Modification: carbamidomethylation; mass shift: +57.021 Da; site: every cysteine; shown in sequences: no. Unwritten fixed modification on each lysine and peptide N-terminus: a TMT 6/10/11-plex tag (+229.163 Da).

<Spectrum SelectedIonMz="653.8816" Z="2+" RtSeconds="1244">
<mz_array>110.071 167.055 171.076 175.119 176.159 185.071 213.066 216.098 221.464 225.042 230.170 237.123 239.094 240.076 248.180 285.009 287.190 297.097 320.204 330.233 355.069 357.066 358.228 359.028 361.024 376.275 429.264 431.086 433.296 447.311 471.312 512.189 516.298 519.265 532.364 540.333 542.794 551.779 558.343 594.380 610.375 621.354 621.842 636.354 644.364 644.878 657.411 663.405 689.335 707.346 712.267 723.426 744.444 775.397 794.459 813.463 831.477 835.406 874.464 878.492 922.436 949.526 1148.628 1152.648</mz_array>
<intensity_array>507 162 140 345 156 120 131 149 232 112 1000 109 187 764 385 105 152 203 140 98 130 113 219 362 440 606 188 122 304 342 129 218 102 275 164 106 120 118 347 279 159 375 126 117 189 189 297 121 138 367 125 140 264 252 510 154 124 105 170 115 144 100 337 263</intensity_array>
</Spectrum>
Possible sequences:
#1 GAASQMVGK, confident, 99%
Modifications: only the fixed ones
Calculated mass: 1305.7481 Da
Intensity explained: 26%
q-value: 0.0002
Protein: MarR family transcriptional regulator (DQK91_10720, A0A6P1ZG03)
Protein positions: 68-76
Species: Oceanidesulfovibrio marinus
Neutral mass: 1305.749 Da
Residues the ladder does not order: none
Peak assignments:
- 230.170: tag ion
- 376.275: y1
- 433.296: y2
- 775.397: b6
- 358.228: b2
- 644.878: parent-18^2
- 429.264: b3
- 874.464: b7
- 532.364: y3
- 287.190: b1
- 663.405: y4
- 878.492: y6
- 516.298: b4
- 949.526: y7
- 330.233: a2

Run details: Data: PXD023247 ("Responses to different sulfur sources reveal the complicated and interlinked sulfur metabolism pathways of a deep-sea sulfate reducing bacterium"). The sample originates from Oceanidesulfovibrio marinus. The sample: run type: fraction series; strain: CS1; material: cells. Digest: trypsin. Acquisition details: instrument Q Exactive Plus, fragmentation HCD.